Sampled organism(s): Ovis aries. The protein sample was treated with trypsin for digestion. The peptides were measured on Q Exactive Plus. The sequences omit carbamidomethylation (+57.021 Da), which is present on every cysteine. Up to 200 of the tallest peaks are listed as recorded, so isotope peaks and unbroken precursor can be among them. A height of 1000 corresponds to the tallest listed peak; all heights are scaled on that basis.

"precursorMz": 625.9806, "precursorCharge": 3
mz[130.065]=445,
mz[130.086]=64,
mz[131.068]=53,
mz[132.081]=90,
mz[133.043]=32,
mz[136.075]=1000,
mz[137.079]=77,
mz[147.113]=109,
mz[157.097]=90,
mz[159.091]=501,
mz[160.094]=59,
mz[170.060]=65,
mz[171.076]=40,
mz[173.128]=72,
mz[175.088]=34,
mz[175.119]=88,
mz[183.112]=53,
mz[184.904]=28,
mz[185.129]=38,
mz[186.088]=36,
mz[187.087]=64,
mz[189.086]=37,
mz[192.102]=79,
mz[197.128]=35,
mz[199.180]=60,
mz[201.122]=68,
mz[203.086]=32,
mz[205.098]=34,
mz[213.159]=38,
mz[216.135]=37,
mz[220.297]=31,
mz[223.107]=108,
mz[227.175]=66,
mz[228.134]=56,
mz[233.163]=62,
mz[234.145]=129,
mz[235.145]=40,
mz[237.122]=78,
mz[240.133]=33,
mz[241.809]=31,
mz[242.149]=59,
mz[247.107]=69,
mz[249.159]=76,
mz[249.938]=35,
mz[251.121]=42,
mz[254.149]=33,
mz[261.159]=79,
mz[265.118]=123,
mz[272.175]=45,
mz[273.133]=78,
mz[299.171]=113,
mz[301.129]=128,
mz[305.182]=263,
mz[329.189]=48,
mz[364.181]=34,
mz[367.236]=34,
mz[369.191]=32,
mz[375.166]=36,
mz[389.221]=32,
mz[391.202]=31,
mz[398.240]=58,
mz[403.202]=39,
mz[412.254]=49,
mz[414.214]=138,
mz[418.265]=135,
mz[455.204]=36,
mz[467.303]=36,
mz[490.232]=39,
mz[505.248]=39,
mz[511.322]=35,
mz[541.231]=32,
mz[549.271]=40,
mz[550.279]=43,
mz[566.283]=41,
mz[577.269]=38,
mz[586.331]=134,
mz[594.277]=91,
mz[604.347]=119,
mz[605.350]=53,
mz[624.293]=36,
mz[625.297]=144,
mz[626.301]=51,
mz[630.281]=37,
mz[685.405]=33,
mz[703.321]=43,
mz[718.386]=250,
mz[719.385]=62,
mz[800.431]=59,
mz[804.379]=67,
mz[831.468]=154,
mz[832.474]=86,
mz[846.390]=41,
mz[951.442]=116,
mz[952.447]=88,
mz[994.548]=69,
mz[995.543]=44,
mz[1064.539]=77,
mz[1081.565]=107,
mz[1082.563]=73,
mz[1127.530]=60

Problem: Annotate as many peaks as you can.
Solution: 136.075 [immonium Y] | 159.091 [immonium W] | 305.182 [y(3)] | 718.386 [y(6)] | 831.468 [y(7)] | 414.214 [internal LNW] | 418.265 [y(4)] | 586.331 [y(5)-H2O] | 234.145 [y(2)] | 301.129 [internal NW] | 265.118 [internal YT] | 604.347 [y(5)] | 147.113 [y(1)] | 1081.565 [y(9)] | 157.097 [b(2)] | 832.474 [y(7) M+1] | 273.133 [internal NW-CO] | 237.122 [internal YT-CO] | 1064.539 [y(9)-NH3] | 137.079 [immonium Y M+1] | 1082.563 [y(9) M+1] | 247.107 [internal YT-H2O] | 201.122 [y(4)-NH3^2+] | 130.086 [y(1)-NH3] | 719.385 [y(6) M+1] | 160.094 [immonium W M+1] | 228.134 [internal LN] | 605.350 [y(5) M+1] | 171.076 [internal TS-H2O] | 235.145 [y(2) M+1] | 490.232 [b(5)-H2O] | 403.202 [b(4)-H2O] | 185.129 [internal IA] | 189.086 [internal TS] | 216.135 [y(2)-H2O] | 375.166 [internal STW]

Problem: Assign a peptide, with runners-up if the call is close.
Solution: {"GVYTSTWSYLNWIASK": "99%"}